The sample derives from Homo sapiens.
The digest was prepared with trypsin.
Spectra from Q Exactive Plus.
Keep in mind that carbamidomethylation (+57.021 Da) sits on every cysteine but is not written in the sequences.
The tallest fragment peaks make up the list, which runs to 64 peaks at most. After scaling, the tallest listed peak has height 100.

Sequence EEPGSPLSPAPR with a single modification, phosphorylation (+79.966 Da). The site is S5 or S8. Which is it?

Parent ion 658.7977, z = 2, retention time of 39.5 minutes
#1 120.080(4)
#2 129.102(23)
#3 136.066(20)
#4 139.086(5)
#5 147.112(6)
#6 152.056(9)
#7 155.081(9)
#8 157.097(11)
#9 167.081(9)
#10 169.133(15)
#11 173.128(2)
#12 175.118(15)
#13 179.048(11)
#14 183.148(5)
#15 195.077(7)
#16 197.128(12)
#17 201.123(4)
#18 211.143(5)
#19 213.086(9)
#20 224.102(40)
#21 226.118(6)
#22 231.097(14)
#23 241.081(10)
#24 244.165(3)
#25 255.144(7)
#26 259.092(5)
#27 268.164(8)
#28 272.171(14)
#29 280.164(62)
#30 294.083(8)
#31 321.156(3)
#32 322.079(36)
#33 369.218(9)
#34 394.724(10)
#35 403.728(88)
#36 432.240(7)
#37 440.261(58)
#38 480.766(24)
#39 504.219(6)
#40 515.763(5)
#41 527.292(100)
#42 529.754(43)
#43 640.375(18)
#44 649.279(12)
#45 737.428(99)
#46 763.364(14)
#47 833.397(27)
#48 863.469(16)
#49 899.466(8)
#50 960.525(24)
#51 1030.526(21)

Agreement with y5 at 527.292, y6 at 640.375 and y7 at 737.428 is found for S5 but not for S8. EEPGS[Phospho]PLSPAPR, modified at S5.

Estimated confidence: secure
What each peak is: internal PG 155.081 | internal LS-CO 173.128 | y1 175.118 | internal PL-CO 183.148 | internal LS 201.123 | internal PL 211.143 | a2 231.097 | b2-H2O 241.081 | y2-NH3 255.144 | b2 259.092 | y2 272.171 | internal PGS[Phospho] 322.079 | y7^2+ 369.218 | y8-H3PO4^2+ 403.728 | y9-H3PO4^2+ 432.240 | y4 440.261 | y10-H3PO4^2+ 480.766 | y5 527.292 | y10^2+ 529.754 | y6 640.375 | y7 737.428 | y9-H3PO4 863.469 | y10-H3PO4 960.525